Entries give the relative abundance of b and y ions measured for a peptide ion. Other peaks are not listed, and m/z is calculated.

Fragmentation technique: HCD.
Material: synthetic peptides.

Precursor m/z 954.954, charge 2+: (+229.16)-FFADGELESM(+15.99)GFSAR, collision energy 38
175.119; 54 <y1>
246.156; 17 <y2>
333.188; 10 <y3>
377.239; 100 <b1>
480.257; 5 <y4>
524.307; 48 <b2>
537.278; 27 <y5>
595.344; 23 <b3>
710.371; 81 <b4>
767.393; 12 <b5>
771.345; 3 <y7>
896.435; 51 <b6>
1009.519; 22 <b7>
1013.472; 1 <y9>
1138.562; 16 <b8>
1199.536; 3 <y11>
1225.594; 6 <b9>
1314.563; 1 <y12>
1385.600; 1 <y13>

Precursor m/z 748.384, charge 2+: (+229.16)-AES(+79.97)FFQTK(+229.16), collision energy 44
301.207; 100 <b1>
376.276; 76 <y1>
430.250; 83 <b2>
477.323; 64 <y2>
605.382; 30 <y3>
752.450; 20 <y4>
899.519; 9 <y5>

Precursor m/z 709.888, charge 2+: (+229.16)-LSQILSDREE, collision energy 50
148.060; 8 <y1>
277.103; 3 <y2>
343.254; 53 <b1>
430.286; 54 <b2>
433.204; 53 <y3>
548.231; 5 <y4>
558.345; 100 <b3>
635.263; 5 <y5>
671.429; 22 <b4>
748.347; 4 <y6>
784.513; 4 <b5>
861.431; 2 <y7>
986.572; 3 <b7>
1076.522; 2 <y9>

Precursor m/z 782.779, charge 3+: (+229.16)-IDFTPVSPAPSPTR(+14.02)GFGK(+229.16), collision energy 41
343.254; 27 <b1>
376.276; 7 <y1>
404.256; 1 <y5(2+)>
433.297; 14 <y2>
458.281; 100 <b2>
503.306; 3 <y7(2+)>
580.366; 7 <y3>
595.348; 6 <y9(2+)>
605.350; 29 <b3>
630.867; 1 <y10(2+)>
637.387; 25 <y4>
679.393; 14 <y11(2+)>
706.397; 42 <b4>
722.909; 8 <y12(2+)>
772.443; 1 <y13(2+)>
803.450; 3 <b5>
820.970; 14 <y14(2+)>
871.494; 3 <y15(2+)>
902.518; 7 <b6>
945.028; 2 <y16(2+)>
989.551; 8 <b7>
1002.541; 2 <y17(2+)>
1005.604; 2 <y7>
1157.640; 3 <b9>
1189.689; 6 <y9>
1260.726; 2 <y10>
1341.725; 1 <b11>
1357.779; 10 <y11>
1444.811; 5 <y12>
1543.879; 1 <y13>
1640.932; 5 <y14>

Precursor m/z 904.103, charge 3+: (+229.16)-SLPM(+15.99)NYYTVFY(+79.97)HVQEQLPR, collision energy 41
175.119; 17 <y1>
272.172; 35 <y2>
317.202; 37 <b1>
385.256; 10 <y3>
430.286; 100 <b2>
503.775; 10 <y8(2+)>
513.314; 24 <y4>
527.339; 3 <b3>
642.357; 15 <y5>
674.374; 22 <b4>
770.416; 44 <y6>
788.417; 28 <b5>
869.484; 34 <y7>
951.481; 10 <b6>
1006.543; 29 <y8>
1114.544; 4 <b7>
1249.573; 9 <y9>
1396.641; 7 <y10>
1495.709; 3 <y11>

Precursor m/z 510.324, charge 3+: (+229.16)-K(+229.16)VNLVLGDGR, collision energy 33
175.119; 3 <y1>
232.140; 93 <y2>
294.218; 5 <b1(2+)>
343.752; 5 <b2(2+)>
400.773; 14 <b3(2+)>
404.189; 3 <y4>
457.315; 22 <b4(2+)>
506.850; 39 <b5(2+)>
517.273; 9 <y5>
563.392; 15 <b6(2+)>
587.428; 1 <b1>
591.902; 5 <b7(2+)>
616.341; 5 <y6>
649.416; 100 <b8(2+)>
677.927; 5 <b9(2+)>
729.425; 2 <y7>
843.468; 2 <y8>
942.537; 1 <y9>

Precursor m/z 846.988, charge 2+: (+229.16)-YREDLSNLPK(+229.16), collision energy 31
376.276; 15 <y1>
473.328; 100 <y2>
549.335; 9 <b2>
554.285; 3 <b7(2+)>
586.413; 12 <y3>
610.827; 9 <b8(2+)>
650.875; 4 <y9(2+)>
659.354; 8 <b9(2+)>
678.377; 9 <b3>
700.456; 6 <y4>
787.488; 11 <y5>
793.404; 74 <b4>
900.572; 57 <y6>
906.488; 7 <b5>
993.520; 4 <b6>
1015.599; 7 <y7>
1107.563; 17 <b7>
1144.641; 9 <y8>
1220.647; 50 <b8>

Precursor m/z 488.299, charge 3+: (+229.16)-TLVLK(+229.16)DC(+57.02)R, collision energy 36
175.119; 17 <y1>
331.218; 7 <b1>
335.150; 90 <y2>
444.302; 13 <b2>
450.177; 1 <y3>
460.763; 2 <y5(2+)>
507.360; 13 <b5(2+)>
510.297; 3 <y6(2+)>
543.370; 14 <b3>
564.873; 100 <b6(2+)>
566.839; 5 <y7(2+)>
644.889; 10 <b7(2+)>
656.454; 4 <b4>
807.434; 1 <y4>
920.518; 1 <y5>

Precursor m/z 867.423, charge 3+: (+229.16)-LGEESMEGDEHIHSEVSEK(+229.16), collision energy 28
343.254; 6 <b1>
376.276; 15 <y1>
505.318; 6 <y2>
522.780; 39 <y7(2+)>
579.322; 11 <y8(2+)>
592.350; 33 <y3>
647.851; 18 <y9(2+)>
691.419; 27 <y4>
712.373; 34 <y10(2+)>
722.317; 100 <b11(2+)>
778.859; 42 <b12(2+)>
798.397; 10 <y12(2+)>
820.461; 21 <y5>
847.388; 41 <b13(2+)>
876.433; 7 <b6>
890.904; 14 <b14(2+)>
907.493; 72 <y6>
955.425; 16 <b15(2+)>
971.954; 9 <y15(2+)>
1004.960; 14 <b16(2+)>
1005.476; 32 <b7>
1044.552; 86 <y7>
1112.997; 8 <b18(2+)>
1129.508; 8 <y18(2+)>
1157.636; 11 <y8>
1177.524; 39 <b9>
1306.567; 40 <b10>
1443.626; 14 <b11>
1556.710; 10 <b12>

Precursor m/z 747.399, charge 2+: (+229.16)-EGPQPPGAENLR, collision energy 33
175.119; 28 <y1>
288.203; 5 <y2>
359.213; 64 <b1>
378.704; 1 <y7(2+)>
402.246; 20 <y3>
416.234; 31 <b2>
427.230; 9 <y8(2+)>
513.287; 5 <b3>
531.289; 2 <y4>
568.296; 2 <y11(2+)>
602.326; 2 <y5>
641.346; 100 <b4>
659.347; 5 <y6>
756.400; 15 <y7>
835.451; 3 <b6>
853.453; 58 <y8>
892.473; 3 <b7>
963.510; 4 <b8>
981.511; 2 <y9>
1078.564; 14 <y10>
1092.552; 9 <b9>
1135.585; 30 <y11>
1206.595; 5 <b10>
1319.679; 5 <b11>

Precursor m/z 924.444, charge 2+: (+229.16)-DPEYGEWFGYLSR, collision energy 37
175.119; 20 <y1>
262.151; 6 <y2>
345.197; 100 <b1>
375.235; 4 <y3>
442.250; 3 <b2>
538.298; 3 <y4>
571.292; 18 <b3>
595.320; 8 <y5>
734.356; 10 <b4>
742.388; 7 <y6>
752.349; 2 <y12(2+)>
791.377; 7 <b5>
920.420; 33 <b6>
928.468; 19 <y7>
1057.510; 3 <y8>
1106.499; 11 <b7>
1114.532; 12 <y9>
1253.568; 4 <b8>
1277.595; 17 <y10>
1310.589; 9 <b9>
1406.638; 4 <y11>
1473.652; 4 <b10>
1503.690; 78 <y12>

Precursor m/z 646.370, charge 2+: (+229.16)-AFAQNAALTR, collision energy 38
175.119; 35 <y1>
276.167; 4 <y2>
301.207; 26 <b1>
389.251; 3 <y3>
448.276; 15 <b2>
460.288; 3 <y4>
519.313; 14 <b3>
531.325; 4 <y5>
645.368; 6 <y6>
647.371; 100 <b4>
761.414; 12 <b5>
773.426; 4 <y7>
832.451; 11 <b6>
844.464; 9 <y8>
903.489; 15 <b7>
991.532; 11 <y9>
1016.573; 3 <b8>
1117.620; 4 <b9>